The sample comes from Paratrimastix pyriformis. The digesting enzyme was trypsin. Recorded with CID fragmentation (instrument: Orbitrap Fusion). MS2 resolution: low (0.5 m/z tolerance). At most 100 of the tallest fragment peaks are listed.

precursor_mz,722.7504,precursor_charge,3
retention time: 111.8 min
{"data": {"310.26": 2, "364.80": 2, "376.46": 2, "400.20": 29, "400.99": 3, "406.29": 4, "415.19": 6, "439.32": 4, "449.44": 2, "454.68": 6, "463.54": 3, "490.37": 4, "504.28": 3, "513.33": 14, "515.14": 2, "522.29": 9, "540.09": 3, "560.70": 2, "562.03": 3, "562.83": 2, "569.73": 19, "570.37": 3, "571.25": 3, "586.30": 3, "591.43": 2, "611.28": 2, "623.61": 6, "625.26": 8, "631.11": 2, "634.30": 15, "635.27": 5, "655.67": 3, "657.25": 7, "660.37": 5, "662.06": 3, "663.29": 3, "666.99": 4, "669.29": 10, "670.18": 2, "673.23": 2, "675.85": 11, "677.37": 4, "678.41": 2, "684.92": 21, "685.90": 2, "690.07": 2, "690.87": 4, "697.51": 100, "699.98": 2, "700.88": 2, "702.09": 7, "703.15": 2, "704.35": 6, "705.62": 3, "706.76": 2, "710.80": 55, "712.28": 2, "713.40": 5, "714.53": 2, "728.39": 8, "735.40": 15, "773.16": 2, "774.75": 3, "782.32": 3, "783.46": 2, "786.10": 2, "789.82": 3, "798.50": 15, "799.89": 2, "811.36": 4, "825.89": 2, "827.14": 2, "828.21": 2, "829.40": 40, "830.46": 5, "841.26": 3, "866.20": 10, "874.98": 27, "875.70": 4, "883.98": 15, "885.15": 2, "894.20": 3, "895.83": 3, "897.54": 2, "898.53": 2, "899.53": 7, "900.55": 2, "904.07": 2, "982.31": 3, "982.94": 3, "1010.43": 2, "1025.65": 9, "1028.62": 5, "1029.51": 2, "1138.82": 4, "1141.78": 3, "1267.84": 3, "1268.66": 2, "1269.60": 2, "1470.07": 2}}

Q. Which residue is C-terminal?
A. Arginine (R).

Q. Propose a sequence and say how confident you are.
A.
* (+229.16)-TIAAAATPVIETTPSLPAGR - 99%

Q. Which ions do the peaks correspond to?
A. y4 400.20 | y5 513.33 | b10^2+ 569.73 | b4 586.30 | b11^2+ 634.30 | y13^2+ 669.29 | b12-H2O^2+ 675.85 | b12^2+ 684.92 | y7 697.51 | y14-H2O^2+ 710.80 | b6 728.39 | b13^2+ 735.40 | y8 798.50 | b7 829.40 | b7 isotope 830.46 | b16-H2O^2+ 874.98 | b16^2+ 883.98 | y9 899.53 | y9 isotope 900.55 | b9 1025.65 | y10 1028.62 | y10 isotope 1029.51 | b10 1138.82 | b11 1267.84 | b11 isotope 1268.66

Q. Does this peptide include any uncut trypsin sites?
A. No, none.

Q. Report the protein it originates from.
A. 5'-3' exoribonuclease (PAPYR_5713, A0ABQ8UGZ1), residues 379 to 398.